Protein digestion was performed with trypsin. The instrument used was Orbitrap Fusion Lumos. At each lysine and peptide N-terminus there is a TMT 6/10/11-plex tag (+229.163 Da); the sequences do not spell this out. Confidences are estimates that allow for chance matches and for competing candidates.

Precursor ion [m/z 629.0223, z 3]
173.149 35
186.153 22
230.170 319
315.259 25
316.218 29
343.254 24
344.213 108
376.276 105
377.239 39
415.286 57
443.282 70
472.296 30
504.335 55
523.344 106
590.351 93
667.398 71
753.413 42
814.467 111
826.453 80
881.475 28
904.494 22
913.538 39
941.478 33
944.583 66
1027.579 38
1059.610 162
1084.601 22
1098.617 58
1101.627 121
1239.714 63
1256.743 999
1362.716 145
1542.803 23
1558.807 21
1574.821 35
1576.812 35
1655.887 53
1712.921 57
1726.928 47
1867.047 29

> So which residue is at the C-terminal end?
K (lysine).

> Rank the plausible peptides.
LEKDDSTDFK, very high, 99%

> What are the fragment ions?
376.276 is y1, 523.344 is y2, 826.453 is y5, 941.478 is y6, 1542.803 is y9, 343.254 is b1, 472.296 is b2, 415.286 is b3++, 944.583 is b4, 1059.610 is b5, 1362.716 is b8, 315.259 is a1, 230.170 is whole tag

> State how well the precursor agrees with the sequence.
The error is +0.1 ppm relative to the theoretical m/z of 629.0222.

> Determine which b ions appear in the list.
b1, b2, b3, b4, b5 and b8.

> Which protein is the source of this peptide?
Protein phosphatase 1 regulatory subunit (PPP1R12A, A0A8P0T912), residues 962 to 971.

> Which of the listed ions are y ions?
y1, y2, y5, y6 and y9.